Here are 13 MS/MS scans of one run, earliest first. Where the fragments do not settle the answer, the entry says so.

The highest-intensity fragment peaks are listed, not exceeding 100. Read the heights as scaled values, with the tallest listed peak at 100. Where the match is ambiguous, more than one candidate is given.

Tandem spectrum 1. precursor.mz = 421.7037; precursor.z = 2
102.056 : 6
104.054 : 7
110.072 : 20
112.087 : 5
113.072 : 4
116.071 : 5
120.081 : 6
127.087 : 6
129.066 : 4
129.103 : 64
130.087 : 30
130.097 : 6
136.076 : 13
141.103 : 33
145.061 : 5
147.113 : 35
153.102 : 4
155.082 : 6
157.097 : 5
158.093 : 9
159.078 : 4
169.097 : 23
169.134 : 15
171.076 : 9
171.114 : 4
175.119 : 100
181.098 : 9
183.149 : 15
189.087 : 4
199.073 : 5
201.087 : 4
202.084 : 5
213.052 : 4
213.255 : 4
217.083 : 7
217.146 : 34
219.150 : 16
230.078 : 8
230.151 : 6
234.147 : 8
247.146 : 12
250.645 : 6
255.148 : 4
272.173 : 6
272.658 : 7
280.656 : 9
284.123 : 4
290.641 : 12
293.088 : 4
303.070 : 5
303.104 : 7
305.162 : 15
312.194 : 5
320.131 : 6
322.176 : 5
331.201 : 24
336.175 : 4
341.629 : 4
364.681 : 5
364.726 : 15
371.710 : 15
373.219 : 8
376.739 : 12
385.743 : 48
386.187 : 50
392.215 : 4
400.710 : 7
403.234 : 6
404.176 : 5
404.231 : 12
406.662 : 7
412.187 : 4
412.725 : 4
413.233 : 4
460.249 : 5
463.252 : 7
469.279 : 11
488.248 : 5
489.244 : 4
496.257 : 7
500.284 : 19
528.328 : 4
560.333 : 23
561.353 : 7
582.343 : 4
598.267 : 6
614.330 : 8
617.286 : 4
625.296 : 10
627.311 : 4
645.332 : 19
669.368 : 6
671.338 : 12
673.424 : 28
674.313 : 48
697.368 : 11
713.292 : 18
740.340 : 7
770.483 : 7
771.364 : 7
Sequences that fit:
1) APGEDTPR 99%
Share of listed intensity explained: 26%; Bond coverage: 7 of 7; Residues whose order the peaks leave open: none
Fragment ions:
102.056 imm(E)
112.087 imm(R-NH3)
141.103 a2+
158.093 y1-NH3+
169.097 b2+
175.119 y1+
255.148 y2-NH3+
272.173 y2+
284.123 internal PGE
373.219 y3+
386.187 y7++
488.248 y4+
617.286 y5+
674.313 y6+
771.364 y7+

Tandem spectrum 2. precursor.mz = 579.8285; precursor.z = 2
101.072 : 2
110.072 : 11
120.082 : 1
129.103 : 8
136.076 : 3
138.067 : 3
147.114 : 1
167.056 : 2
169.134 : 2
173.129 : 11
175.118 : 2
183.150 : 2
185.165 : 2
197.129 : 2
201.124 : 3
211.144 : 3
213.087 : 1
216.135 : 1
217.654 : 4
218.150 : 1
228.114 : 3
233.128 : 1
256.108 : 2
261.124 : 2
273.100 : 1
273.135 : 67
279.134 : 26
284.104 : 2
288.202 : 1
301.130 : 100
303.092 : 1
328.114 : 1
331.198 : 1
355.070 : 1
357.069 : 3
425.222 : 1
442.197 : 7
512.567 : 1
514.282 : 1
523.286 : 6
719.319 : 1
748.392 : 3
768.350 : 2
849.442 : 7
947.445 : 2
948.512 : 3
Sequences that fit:
1) LPVTGTAESKR 90%
Share of listed intensity explained: 9%; Bond coverage: 5 of 10; Residues whose order the peaks leave open: G5-K10
Fragment ions:
175.118 y1+
183.150 a2+
211.144 b2+
425.222 y8++
514.282 y10-H2O++
523.286 y10++
748.392 y7+
849.442 y8+
948.512 y9+

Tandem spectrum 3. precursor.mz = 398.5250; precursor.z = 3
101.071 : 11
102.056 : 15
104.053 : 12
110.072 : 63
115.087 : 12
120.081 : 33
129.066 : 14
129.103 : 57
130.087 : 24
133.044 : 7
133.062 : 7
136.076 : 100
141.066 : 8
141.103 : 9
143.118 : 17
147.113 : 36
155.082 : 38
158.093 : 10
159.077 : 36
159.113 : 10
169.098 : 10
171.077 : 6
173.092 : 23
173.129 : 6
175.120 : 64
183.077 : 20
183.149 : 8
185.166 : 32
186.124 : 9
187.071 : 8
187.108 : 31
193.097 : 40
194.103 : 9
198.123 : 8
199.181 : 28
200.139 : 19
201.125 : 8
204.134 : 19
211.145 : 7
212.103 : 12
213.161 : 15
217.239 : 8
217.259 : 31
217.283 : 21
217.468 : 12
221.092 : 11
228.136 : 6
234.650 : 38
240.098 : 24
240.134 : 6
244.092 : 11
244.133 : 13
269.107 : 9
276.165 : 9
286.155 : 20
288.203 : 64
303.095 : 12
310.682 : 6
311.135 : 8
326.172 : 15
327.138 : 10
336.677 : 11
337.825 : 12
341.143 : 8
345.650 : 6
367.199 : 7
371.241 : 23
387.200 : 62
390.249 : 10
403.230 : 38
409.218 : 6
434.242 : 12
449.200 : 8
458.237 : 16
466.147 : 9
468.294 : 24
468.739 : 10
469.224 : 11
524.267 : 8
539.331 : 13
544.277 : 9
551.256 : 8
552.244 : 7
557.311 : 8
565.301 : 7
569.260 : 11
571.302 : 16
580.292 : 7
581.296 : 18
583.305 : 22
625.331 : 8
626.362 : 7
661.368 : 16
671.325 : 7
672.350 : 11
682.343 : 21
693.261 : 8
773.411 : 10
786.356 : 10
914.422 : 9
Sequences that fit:
1) EAGYTTHMVGK 99%
Share of listed intensity explained: 34%; Bond coverage: 7 of 10; Residues whose order the peaks leave open: E1-G3, M8-V9
Fragment ions:
102.056 a1+
104.053 imm(M)
110.072 imm(H)
129.103 y1-H2O+
130.087 y1-NH3+
136.076 imm(Y)
147.113 y1+
173.092 a2+
183.077 b2-H2O+
186.124 y2-H2O+
187.108 y2-NH3+
204.134 y2+
240.098 b3-H2O+
286.155 y5++
336.677 y6++
387.200 y7++
434.242 y4+
468.739 y8++
469.224 internal THMV
571.302 y5+
672.350 y6+

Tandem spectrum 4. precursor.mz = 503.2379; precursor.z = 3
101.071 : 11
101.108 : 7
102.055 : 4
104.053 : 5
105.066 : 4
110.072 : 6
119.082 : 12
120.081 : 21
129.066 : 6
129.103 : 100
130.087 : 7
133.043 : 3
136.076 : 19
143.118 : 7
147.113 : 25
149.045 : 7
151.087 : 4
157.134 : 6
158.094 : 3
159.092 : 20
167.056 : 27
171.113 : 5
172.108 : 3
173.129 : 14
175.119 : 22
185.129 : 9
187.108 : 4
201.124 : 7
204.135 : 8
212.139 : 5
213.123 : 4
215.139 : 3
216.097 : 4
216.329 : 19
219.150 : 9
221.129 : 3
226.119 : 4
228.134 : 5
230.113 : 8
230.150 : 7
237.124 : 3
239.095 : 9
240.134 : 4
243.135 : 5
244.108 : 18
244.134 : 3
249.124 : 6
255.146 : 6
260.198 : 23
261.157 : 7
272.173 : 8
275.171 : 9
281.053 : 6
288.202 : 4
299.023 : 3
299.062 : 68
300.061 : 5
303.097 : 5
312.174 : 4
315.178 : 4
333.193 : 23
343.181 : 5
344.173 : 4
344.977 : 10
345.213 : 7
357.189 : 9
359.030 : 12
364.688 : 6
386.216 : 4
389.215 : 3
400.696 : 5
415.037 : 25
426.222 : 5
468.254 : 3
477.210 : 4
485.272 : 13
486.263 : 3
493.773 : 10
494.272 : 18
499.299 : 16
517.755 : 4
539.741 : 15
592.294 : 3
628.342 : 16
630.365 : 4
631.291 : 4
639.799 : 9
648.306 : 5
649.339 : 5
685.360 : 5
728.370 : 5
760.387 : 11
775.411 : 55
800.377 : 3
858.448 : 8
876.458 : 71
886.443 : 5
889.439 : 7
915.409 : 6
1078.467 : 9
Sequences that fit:
1) TQSIYDDMKNHR 90%
Share of listed intensity explained: 14%; Bond coverage: 8 of 11; Residues whose order the peaks leave open: T1-Q2, S3-I4, M8-K9
Fragment ions:
101.071 imm(Q)
101.108 imm(K)
104.053 imm(M)
110.072 imm(H)
136.076 imm(Y)
158.094 y1-NH3+
175.119 y1+
230.113 b2+
312.174 y2+
343.181 y5++
400.696 y6++
426.222 y3+
539.741 y8++
631.291 y10-NH3++
639.799 y10++
685.360 y5+
800.377 y6+
915.409 y7+
1078.467 y8+
Likely interfering peptide: KTFEINPR, charge 2, m/z 502.78; its peaks: b2+ 230.150, y2+ 272.173, y3+ 386.216, y4+ 499.299, y5+ 628.342, y6+ 775.411, y7+ 876.458

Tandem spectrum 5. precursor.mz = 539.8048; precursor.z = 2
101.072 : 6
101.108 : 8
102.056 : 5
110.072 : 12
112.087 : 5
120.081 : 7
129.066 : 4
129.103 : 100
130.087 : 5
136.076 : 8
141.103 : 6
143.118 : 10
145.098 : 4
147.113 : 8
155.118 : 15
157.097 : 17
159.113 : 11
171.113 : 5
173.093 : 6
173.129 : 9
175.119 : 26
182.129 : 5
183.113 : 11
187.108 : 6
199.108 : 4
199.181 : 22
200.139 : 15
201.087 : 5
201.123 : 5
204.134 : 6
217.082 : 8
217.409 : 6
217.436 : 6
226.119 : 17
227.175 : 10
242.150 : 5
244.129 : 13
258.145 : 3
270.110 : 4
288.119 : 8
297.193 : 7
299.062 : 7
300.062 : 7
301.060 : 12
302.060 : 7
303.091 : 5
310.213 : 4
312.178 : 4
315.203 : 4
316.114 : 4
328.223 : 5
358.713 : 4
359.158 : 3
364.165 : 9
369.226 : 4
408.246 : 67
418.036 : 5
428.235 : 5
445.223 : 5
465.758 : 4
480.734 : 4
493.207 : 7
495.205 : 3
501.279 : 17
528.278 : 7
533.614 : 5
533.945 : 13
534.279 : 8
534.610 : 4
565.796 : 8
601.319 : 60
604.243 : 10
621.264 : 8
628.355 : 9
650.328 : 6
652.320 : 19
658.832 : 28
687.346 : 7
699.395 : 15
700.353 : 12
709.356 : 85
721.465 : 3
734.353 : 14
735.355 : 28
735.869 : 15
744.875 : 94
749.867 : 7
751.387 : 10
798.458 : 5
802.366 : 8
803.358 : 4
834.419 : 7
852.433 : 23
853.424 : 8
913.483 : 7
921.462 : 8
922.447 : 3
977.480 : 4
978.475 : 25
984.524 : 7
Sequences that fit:
1) LLTVNPEHR 90%
Share of listed intensity explained: 14%; Bond coverage: 5 of 8; Residues whose order the peaks leave open: N5-E7
Fragment ions:
102.056 imm(E)
110.072 imm(H)
112.087 imm(R-NH3)
175.119 y1+
199.181 a2+
227.175 b2+
310.213 b3-H2O+
312.178 y2+
328.223 b3+
652.320 y5+
734.353 y6-NH3+
751.387 y6+
834.419 y7-H2O+
852.433 y7+

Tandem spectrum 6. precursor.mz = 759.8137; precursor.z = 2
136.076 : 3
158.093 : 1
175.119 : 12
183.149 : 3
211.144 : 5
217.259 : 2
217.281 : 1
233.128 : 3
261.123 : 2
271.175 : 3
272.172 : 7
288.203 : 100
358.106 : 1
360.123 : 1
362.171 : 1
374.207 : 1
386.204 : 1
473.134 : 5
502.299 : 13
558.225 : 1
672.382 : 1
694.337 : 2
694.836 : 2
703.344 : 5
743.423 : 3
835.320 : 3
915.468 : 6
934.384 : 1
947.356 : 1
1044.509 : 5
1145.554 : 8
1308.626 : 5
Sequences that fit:
1) (ac)-MEGGPAVC(cam)C(cam)QDPR 90%
Share of listed intensity explained: 12%; Bond coverage: 5 of 12; Residues whose order the peaks leave open: M1-G3, G4-A6, C8-D11
Fragment ions:
158.093 y1-NH3+
175.119 y1+
272.172 y2+
360.123 b3+
835.320 y6+
934.384 y7+

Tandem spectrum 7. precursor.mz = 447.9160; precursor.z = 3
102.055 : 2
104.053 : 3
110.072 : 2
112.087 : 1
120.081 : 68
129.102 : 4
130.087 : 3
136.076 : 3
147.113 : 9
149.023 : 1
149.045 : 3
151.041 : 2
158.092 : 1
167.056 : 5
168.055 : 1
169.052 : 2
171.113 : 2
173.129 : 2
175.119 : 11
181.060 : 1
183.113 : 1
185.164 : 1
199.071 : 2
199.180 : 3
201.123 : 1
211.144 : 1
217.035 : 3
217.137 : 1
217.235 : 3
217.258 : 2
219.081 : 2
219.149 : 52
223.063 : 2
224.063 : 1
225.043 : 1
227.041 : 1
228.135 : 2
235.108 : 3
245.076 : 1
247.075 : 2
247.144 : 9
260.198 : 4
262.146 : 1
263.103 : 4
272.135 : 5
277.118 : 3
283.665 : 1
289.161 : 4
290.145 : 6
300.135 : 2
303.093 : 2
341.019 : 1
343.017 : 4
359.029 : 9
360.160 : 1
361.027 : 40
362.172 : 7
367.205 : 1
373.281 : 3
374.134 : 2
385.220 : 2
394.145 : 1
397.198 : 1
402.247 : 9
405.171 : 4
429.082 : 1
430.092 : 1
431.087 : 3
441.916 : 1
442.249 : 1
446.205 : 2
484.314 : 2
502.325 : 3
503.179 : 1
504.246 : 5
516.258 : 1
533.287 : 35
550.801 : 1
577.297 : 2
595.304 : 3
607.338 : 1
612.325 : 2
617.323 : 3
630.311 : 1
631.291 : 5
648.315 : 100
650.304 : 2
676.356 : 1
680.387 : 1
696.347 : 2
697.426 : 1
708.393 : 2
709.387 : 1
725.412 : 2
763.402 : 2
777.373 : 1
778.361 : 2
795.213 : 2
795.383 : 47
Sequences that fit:
1) QVRPMLLVDDR 90%
Share of listed intensity explained: 10%; Bond coverage: 8 of 10; Residues whose order the peaks leave open: R3-M5
Fragment ions:
104.053 imm(M)
112.087 imm(R-NH3)
158.092 y1-NH3+
175.119 y1+
228.135 b2+
272.135 y2-H2O+
290.145 y2+
367.205 b3-NH3+
405.171 y3+
441.916 precursor-H2O+++
442.249 precursor-H2O+++ iso1
504.246 y4+
595.304 b5-NH3+
607.338 y10++
612.325 b5+
617.323 y5+
708.393 b6-NH3+
725.412 b6+
Likely interfering peptide: VFDMLNR, charge 2, m/z 447.73; its peaks: b2+ 247.144, y2+ 289.161, b3+ 362.172, y3+ 402.247, y4+ 533.287, y5+ 648.315, y6+ 795.383

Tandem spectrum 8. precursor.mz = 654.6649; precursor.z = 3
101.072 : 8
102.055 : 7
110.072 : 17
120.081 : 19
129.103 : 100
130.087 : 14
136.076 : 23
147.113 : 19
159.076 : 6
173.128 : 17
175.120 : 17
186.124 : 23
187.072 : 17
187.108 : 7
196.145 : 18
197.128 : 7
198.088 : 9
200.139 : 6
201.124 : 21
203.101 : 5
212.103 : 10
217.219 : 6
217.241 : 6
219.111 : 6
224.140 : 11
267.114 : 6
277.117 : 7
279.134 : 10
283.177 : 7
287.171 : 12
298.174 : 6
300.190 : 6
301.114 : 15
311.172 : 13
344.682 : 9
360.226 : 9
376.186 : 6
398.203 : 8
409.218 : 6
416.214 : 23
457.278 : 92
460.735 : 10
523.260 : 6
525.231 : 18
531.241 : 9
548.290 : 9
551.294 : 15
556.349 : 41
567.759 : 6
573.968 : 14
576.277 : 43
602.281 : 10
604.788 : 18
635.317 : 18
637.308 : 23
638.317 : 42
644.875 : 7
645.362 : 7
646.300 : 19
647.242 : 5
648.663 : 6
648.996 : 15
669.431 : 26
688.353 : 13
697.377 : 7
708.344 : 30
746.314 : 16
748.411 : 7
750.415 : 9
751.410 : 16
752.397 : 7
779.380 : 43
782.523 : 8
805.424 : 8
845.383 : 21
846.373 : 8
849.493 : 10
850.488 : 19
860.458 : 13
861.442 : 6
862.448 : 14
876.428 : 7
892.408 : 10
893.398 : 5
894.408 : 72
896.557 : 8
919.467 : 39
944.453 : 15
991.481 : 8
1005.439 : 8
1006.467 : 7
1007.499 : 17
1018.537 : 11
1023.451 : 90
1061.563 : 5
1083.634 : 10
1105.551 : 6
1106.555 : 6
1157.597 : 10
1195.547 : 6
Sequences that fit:
1) (ac)-SNKC(cam)DVVVVGGGISGMAAAK 99%
Share of listed intensity explained: 23%; Bond coverage: 12 of 19; Residues whose order the peaks leave open: S1-D5, G15-M16
Fragment ions:
102.055 a1+
129.103 y1-H2O+
130.087 y1-NH3+
147.113 y1+
200.139 y2-H2O+
201.124 y2-NH3+
360.226 y4+
548.290 y6+
635.317 y7+
647.242 b5+
648.663 precursor-H2O+++
648.996 precursor-NH3+++
746.314 b6+
748.411 y8+
805.424 y9+
845.383 b7+
862.448 y10+
919.467 y11+
944.453 b8+
1018.537 y12+

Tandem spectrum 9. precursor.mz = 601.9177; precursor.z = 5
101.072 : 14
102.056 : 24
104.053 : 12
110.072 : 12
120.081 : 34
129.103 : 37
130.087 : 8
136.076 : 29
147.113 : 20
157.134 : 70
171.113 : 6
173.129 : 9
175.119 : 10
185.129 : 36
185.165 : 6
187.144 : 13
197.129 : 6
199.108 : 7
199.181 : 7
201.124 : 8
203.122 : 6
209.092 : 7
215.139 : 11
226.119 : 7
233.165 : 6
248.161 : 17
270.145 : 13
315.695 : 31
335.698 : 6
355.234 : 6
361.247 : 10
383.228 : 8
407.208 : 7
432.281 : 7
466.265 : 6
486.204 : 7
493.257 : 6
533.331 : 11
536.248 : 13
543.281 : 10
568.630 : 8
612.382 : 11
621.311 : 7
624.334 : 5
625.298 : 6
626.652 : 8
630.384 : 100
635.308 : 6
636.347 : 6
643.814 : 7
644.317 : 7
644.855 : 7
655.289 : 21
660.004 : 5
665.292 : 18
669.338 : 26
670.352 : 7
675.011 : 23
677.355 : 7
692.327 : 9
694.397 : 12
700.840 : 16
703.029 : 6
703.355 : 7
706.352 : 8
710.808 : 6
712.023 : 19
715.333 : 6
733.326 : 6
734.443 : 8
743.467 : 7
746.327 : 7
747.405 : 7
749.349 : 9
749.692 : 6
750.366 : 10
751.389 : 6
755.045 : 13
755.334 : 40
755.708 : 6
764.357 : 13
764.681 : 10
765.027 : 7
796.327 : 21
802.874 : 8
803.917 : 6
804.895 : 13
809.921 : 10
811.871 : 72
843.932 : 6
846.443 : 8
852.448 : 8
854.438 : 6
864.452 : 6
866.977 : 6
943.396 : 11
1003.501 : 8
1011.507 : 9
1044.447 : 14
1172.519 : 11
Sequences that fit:
1) NKDEEEKLVSNNILHNQQELPTALTK 99%
Share of listed intensity explained: 35%; Bond coverage: 13 of 25; Residues whose order the peaks leave open: N1-V9, S10-N11, I13-N16
Fragment ions:
101.072 imm(Q)
102.056 imm(E)
110.072 imm(H)
129.103 y1-H2O+
130.087 y1-NH3+
147.113 y1+
226.119 b2-NH3+
248.161 y2+
270.145 internal PTA
315.695 y6++
361.247 y3+
383.228 internal LPTA
432.281 y4+
533.331 y5+
543.281 b9++
612.382 y6-H2O+
626.652 b16+++
630.384 y6+
635.308 b11-NH3++
643.814 b11++
644.317 b11++ iso1
669.338 b17+++
692.327 b12-NH3++
700.840 b12++
712.023 b18+++
743.467 y7+
755.045 b19+++
1003.501 b17++

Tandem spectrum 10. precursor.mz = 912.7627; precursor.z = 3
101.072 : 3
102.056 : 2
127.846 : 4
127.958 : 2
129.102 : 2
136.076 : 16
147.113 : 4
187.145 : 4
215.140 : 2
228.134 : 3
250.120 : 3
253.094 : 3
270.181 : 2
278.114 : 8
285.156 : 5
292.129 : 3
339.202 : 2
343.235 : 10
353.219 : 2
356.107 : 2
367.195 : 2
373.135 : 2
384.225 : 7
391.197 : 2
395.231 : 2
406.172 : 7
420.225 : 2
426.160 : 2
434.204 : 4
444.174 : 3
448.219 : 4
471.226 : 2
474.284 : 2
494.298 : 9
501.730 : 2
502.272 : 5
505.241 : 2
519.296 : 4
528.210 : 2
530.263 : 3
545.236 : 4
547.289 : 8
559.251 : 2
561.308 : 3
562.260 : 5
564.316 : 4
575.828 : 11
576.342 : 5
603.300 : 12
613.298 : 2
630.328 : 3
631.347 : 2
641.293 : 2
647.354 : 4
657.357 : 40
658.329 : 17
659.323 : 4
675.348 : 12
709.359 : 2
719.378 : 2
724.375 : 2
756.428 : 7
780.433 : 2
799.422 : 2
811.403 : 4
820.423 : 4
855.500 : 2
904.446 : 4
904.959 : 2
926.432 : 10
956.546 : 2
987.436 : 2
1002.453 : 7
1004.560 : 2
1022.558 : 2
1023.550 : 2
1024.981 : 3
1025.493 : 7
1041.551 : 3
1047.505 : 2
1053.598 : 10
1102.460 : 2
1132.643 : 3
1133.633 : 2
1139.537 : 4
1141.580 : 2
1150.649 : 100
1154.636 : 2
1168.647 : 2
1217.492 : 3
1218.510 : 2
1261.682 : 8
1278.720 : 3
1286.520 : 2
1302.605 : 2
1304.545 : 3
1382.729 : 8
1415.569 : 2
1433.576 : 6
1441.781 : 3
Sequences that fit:
1) DHEDSSLQWSNPAQQTLYFGEKR 60%
2) LSEHSSPEEEASPHQRASGEGHHLK 10%
Different peptides fit this precursor.
Fragment ions (first sequence):
101.072 imm(Q)
102.056 imm(E)
136.076 imm(Y)
253.094 b2+
391.197 y6-H2O++
719.378 y12++
799.422 y6+
811.403 y14-NH3++
904.446 y15-NH3++
1141.580 y9+
1302.605 y22-NH3++
Likely interfering peptide: TLLDHEYDDDSEYNVDSYSMPVK, charge 3, m/z 912.40; its peaks: y1+ 147.113, b2+ 215.140, y3+ 343.235, y5+ 561.308, y8+ 926.432, b8+ 987.436, y9+ 1025.493, y10+ 1139.537, b10+ 1217.492, b12+ 1433.576

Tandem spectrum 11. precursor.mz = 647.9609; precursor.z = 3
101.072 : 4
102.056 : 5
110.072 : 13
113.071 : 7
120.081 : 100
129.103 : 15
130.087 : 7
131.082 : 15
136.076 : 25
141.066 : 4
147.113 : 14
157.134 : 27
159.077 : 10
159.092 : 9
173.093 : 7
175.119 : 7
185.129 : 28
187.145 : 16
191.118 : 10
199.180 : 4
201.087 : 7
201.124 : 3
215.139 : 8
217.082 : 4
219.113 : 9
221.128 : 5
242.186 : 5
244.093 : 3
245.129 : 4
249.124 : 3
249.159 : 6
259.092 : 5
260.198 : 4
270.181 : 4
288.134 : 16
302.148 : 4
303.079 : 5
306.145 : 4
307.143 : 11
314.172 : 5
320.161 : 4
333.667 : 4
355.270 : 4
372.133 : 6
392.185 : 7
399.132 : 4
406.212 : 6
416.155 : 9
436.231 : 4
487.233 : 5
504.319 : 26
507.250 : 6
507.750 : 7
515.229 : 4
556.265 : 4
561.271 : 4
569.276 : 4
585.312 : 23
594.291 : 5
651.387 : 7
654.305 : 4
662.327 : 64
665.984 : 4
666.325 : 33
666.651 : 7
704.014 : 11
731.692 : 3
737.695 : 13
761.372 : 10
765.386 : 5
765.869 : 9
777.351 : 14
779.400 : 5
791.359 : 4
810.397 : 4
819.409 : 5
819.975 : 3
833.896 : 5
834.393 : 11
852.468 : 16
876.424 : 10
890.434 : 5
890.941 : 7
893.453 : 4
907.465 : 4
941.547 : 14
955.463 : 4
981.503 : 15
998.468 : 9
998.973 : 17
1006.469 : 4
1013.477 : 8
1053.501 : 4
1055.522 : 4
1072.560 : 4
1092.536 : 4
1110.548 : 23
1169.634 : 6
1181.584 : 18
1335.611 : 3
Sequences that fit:
1) WNDVPC(cam)NYNLPYVC(cam)K 99%
Share of listed intensity explained: 17%; Bond coverage: 9 of 14; Residues whose order the peaks leave open: W1-D3, P5-Y8
Fragment ions:
129.103 y1-H2O+
130.087 y1-NH3+
136.076 imm(Y)
147.113 y1+
159.092 imm(W)
307.143 y2+
333.667 y5++
399.132 b3-NH3+
406.212 y3+
416.155 b3+
487.233 a4+
515.229 b4+
569.276 y4+
666.325 y5+
779.400 y6+
876.424 y7-NH3+
893.453 y7+
Likely interfering peptide: IAEESNFPFIK, charge 2, m/z 647.84; its peaks: b2+ 185.129, y2+ 260.198, b3+ 314.172, y4+ 504.319, y5+ 651.387, b7+ 791.359, y8+ 981.503, y9+ 1110.548, y10+ 1181.584

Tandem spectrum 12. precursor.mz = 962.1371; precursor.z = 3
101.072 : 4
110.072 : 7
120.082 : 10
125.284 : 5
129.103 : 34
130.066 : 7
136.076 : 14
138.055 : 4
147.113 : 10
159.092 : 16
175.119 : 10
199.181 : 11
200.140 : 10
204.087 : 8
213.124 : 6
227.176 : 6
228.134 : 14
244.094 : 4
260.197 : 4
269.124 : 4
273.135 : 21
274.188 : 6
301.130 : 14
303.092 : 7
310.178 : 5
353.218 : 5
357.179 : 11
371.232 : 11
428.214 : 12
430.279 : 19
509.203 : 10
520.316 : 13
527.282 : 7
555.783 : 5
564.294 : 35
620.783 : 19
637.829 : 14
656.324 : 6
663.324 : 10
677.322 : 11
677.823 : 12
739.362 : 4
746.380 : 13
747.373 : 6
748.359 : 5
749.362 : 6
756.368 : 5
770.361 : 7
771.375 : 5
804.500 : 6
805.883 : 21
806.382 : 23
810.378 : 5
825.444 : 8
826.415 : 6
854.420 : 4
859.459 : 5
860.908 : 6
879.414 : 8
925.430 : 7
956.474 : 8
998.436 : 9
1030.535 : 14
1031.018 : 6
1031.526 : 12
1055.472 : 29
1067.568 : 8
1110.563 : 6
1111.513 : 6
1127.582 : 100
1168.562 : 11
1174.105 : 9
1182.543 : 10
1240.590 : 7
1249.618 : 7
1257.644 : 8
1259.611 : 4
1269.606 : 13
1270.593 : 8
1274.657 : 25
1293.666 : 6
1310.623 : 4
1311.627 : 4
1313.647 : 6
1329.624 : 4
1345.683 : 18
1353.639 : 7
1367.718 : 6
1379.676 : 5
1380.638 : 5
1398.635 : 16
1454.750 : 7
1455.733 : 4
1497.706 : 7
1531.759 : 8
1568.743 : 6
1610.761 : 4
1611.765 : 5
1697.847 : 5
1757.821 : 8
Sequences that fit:
1) NWKPYHQDGNIWAFPGNINSDGVVR 99%
Share of listed intensity explained: 51%; Bond coverage: 12 of 24; Residues whose order the peaks leave open: N1-W2, K3-N10, G16-N17, N19-D21, G22-V23
Fragment ions:
101.072 imm(Q)
110.072 imm(H)
120.082 imm(F)
136.076 imm(Y)
159.092 imm(W)
175.119 y1+
200.140 internal NI-CO
228.134 internal NI
244.094 internal QD
269.124 internal PGN
273.135 a2+
274.188 y2+
301.130 b2+
430.279 y4+
555.783 y11-NH3++
564.294 y11++
620.783 b10++
637.829 y12++
677.322 b11++
677.823 b11++ iso1
746.380 y7+
770.361 b12++
805.883 b13++
806.382 b13++ iso1
859.459 y8+
879.414 b14++
1030.535 y10+
1110.563 y11-NH3+
1127.582 y11+
1274.657 y12+
1345.683 y13+
1353.639 b11+
1531.759 y14+
1610.761 b13+
1611.765 b13+ iso1
1757.821 b14+

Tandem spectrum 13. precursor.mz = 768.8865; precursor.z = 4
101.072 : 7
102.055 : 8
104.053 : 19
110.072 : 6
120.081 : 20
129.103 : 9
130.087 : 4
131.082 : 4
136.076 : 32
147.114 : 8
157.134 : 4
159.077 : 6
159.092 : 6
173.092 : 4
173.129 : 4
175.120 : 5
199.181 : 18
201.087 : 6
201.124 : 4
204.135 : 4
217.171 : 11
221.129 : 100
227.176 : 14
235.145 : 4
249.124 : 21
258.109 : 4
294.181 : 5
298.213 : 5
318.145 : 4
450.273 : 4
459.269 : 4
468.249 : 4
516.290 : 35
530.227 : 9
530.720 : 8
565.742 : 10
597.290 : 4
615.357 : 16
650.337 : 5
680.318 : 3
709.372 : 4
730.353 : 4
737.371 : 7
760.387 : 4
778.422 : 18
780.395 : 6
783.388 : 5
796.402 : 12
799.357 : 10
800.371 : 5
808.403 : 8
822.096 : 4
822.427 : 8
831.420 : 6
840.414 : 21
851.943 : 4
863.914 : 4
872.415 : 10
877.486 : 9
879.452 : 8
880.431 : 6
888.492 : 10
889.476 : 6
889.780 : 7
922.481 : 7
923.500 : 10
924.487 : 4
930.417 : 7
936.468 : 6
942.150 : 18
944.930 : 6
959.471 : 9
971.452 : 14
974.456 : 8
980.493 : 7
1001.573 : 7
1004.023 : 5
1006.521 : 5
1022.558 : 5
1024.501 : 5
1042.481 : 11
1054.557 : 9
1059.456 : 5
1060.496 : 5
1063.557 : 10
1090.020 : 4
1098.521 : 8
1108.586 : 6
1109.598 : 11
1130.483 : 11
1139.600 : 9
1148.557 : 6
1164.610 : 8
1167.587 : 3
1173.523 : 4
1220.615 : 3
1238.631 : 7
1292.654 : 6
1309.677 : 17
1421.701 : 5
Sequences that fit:
1) TFSASDWGLTHLVVHEQTGEVYVGAVNR 99%
Share of listed intensity explained: 45%; Bond coverage: 16 of 27; Residues whose order the peaks leave open: T1-F2, S3-D6, G8-L9, H11-H15, A25-N27
Fragment ions:
101.072 imm(Q)
102.055 imm(E)
110.072 imm(H)
120.081 imm(F)
131.082 internal SA-CO
136.076 imm(Y)
159.077 internal SA
159.092 imm(W)
175.120 y1+
221.129 a2+
249.124 b2+
258.109 internal EQ
318.145 b3-H2O+
459.269 y4+
516.290 y5+
615.357 y6+
778.422 y7+
822.096 y22+++
822.427 y22+++ iso1
877.486 y8+
942.150 y26+++
1004.023 y18++
1006.521 y9+
1054.557 y19++
1063.557 y10+
1090.020 b20-NH3++
1098.521 b20++
1139.600 y21++
1164.610 y11+
1292.654 y12+
1421.701 y13+

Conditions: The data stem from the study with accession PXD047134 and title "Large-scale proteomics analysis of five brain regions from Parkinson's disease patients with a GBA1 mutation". The sample material stems from Homo sapiens. Tissue lysed in 5% SDS, S-Trap digestion with trypsin, nanoUPLC C18 (T3 HSS) 150 min gradient, Q Exactive HFX, data-dependent acquisition Top20. Protease used: trypsin. Fragmentation mode: HCD.